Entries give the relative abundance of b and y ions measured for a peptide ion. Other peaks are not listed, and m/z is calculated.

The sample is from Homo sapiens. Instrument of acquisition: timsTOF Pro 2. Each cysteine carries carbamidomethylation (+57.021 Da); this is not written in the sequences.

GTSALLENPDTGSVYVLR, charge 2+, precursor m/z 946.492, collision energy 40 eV
246.108|40.3 (b3)
288.203|47.1 (y2)
317.146|12.7 (b4)
430.230|33.9 (b5)
543.314|58.3 (b6)
550.335|9.5 (y4)
649.403|14.5 (y5)
672.356|32.6 (b7)
736.435|33.9 (y6)
786.399|100.0 (b8)
793.457|23.1 (y7)
883.452|24.0 (b9)
894.504|14.9 (y8)
1009.531|11.3 (y9)
1099.527|27.1 (b11)
1106.584|36.6 (y10)
1220.627|16.7 (y11)
1342.649|26.7 (b14)
1349.670|19.5 (y12)
1462.754|24.0 (y13)
1575.838|5.0 (y14)

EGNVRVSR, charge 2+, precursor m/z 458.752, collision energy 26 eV
262.151|60.2 (y2)
361.219|49.1 (y3)
400.183|57.4 (b4)
556.284|62.9 (b5)
730.432|100.0 (y6)
742.384|44.4 (b7)

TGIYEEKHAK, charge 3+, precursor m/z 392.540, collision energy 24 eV
272.160|10.6 (b3)
306.677|31.2 (y5++)
355.209|51.3 (y3)
371.198|37.0 (y6++)
435.224|14.9 (b4)
452.730|41.3 (y7++)
483.304|20.9 (y4)
509.272|52.4 (y8++)
515.254|19.2 (b9++)
537.783|100.0 (y9++)
564.266|6.0 (b5)
612.346|47.9 (y5)
741.389|58.7 (y6)
821.404|7.2 (b7)
904.452|45.0 (y7)

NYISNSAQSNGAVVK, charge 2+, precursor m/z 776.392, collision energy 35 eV
246.181|41.7 (y2)
278.114|100.0 (b2)
345.250|73.6 (y3)
391.198|91.2 (b3)
416.287|24.2 (y4)
473.308|64.8 (y5)
478.230|50.5 (b4)
587.351|45.0 (y6)
592.273|11.0 (b5)
674.383|85.7 (y7)
679.305|85.7 (b6)
750.342|31.9 (b7)
802.442|54.9 (y8)
873.479|79.1 (y9)
960.511|30.8 (y10)
1074.554|38.5 (y11)
1079.475|59.3 (b10)
1161.586|69.2 (y12)
1207.534|45.0 (b12)
1274.670|36.3 (y13)

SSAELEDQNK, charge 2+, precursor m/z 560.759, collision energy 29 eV
261.156|37.0 (y2)
375.151|100.0 (b4)
504.241|44.0 (y4)
617.278|22.0 (b6)
633.284|26.0 (y5)
746.368|89.0 (y6)
875.411|91.0 (y7)
946.448|10.0 (y8)

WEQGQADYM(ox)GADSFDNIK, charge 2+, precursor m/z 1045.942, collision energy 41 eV
316.129|70.2 (b2)
374.240|100.0 (y3)
444.188|76.0 (b3)
629.268|47.1 (b5)
636.335|82.7 (y5)
700.305|11.5 (b6)
723.367|51.0 (y6)
815.332|20.2 (b7)
838.394|38.5 (y7)
909.431|25.0 (y8)
966.453|57.7 (y9)
978.395|21.2 (b8)
1113.488|52.9 (y10)
1125.431|35.6 (b9)
1253.489|55.8 (b11)
1276.551|24.0 (y11)
1462.615|22.1 (y13)

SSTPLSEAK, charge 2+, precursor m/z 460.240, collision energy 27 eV
218.150|8.8 (y2)
276.119|6.4 (b3)
347.193|5.3 (y3)
434.225|7.0 (y4)
486.256|2.9 (b5)
547.309|20.7 (y5)
573.288|2.3 (b6)
644.361|100.0 (y6)
745.409|17.8 (y7)
773.368|0.9 (b8)
832.441|4.1 (y8)

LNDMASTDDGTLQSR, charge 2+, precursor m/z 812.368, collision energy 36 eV
228.134|23.5 (b2)
262.151|18.7 (y2)
343.161|50.0 (b3)
390.210|15.7 (y3)
474.202|33.2 (b4)
503.294|34.7 (y4)
545.239|42.5 (b5)
604.341|11.9 (y5)
632.271|18.3 (b6)
661.363|32.1 (y6)
776.390|58.9 (y7)
848.345|10.4 (b8)
891.417|23.5 (y8)
963.372|14.9 (b9)
992.464|47.0 (y9)
1079.496|100.0 (y10)
1150.533|19.0 (y11)
1281.574|13.8 (y12)
1362.584|3.7 (b13)
1396.601|14.9 (y13)

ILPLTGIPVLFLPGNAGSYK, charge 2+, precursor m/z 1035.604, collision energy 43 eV
227.175|51.9 (b2)
310.176|27.9 (y2)
397.208|62.5 (y3)
437.312|51.0 (b4)
454.230|51.9 (y4)
538.360|51.9 (b5)
595.381|79.8 (b6)
696.331|51.9 (y7)
708.465|100.0 (b7)
793.384|84.6 (y8)
904.587|9.6 (b9)
906.468|35.6 (y9)
1017.671|28.9 (b10)
1053.536|20.2 (y10)
1164.739|38.5 (b11)
1166.620|10.6 (y11)
1265.689|39.4 (y12)
1277.823|25.0 (b12)
1362.742|56.7 (y13)
1633.895|21.2 (y16)

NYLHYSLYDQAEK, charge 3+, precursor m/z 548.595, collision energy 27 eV
276.155|37.8 (y2)
278.114|26.5 (b2)
347.193|27.4 (y3)
377.174|27.8 (y6++)
475.251|22.6 (y4)
477.232|38.3 (y8++)
527.753|33.5 (b8++)
528.257|20.0 (b4)
558.764|25.7 (y9++)
585.267|37.8 (b9++)
590.278|99.6 (y5)
627.293|36.5 (y10++)
683.836|76.1 (y11++)
684.815|23.9 (b11++)
691.320|23.9 (b5)
749.336|33.0 (b12++)
753.341|100.0 (y6)
765.367|49.6 (y12++)
778.352|43.5 (b6)
866.425|20.9 (y7)
891.436|53.5 (b7)
953.457|38.3 (y8)
1054.499|10.9 (b8)
1116.521|6.1 (y9)
1169.526|24.4 (b9)
1253.580|4.8 (y10)